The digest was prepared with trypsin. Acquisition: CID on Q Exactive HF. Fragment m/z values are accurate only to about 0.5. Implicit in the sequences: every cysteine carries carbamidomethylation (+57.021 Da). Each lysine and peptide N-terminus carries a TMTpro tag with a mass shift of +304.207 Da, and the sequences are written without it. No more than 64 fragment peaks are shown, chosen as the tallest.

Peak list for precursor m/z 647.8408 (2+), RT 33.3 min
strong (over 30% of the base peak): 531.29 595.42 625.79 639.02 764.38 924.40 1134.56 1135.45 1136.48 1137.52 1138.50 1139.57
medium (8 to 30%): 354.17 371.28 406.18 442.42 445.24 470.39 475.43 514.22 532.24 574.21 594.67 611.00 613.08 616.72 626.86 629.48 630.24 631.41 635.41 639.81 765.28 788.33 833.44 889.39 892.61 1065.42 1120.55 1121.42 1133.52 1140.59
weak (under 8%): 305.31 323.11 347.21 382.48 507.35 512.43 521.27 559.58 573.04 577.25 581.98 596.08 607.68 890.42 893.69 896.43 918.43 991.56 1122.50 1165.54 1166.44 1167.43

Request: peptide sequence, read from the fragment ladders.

Charge 2+ and m/z 647.8408 put the neutral mass of the precursor at 1293.667 Da.

y fragments, read from the C-terminus, starting with one water and one proton (19.018):
y? 371.28: +352.26 = residues left unassigned
y? 531.29: +160.01 = C(+57.02)
y? 788.33: +257.04 = possibly A + W, or C(+57.02) + P, or E + Q, or R + T (order not shown)
y? 889.39: +101.06 = T
The whole peptide (MH+) lies 405.28 above the last y ion, matching T with the terminal +304.21

b ions, from the N-terminus, starting at a proton (1.007):
b1 406.18: +405.17 = T with the terminal +304.21
b2 507.35: +101.17 = T
b3 635.41: +128.06 = Q
b4 764.38: +128.97 = E
b5 924.40: +160.02 = C(+57.02)
b7 1120.55: +196.15 = possibly P + V (order not shown)
The whole peptide (MH+ - H2O) lies 156.11 above the last b ion, matching R

Putting the steps together: TTQEC<gap 196.15>R. This is not a full sequence.

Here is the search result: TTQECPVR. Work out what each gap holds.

PV accounts for the 196.15 gap (calc. 196.121).
The whole peptide comes to 1293.667 Da, against 1293.667 measured.

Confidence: 0.99
Identified fragments:
y3-NH3 354.17
y3 371.28
b1 406.18
y7++ 445.24
b2 507.35
y4-NH3 514.22
y4 531.29
y4 isotope 532.24
b3 635.41
prec-H2O++ 639.02
b4 764.38
b4 isotope 765.28
y6 788.33
y7 889.39
y7 isotope 890.42
a5 896.43
b5 924.40
b7 1120.55
b7 isotope 1121.42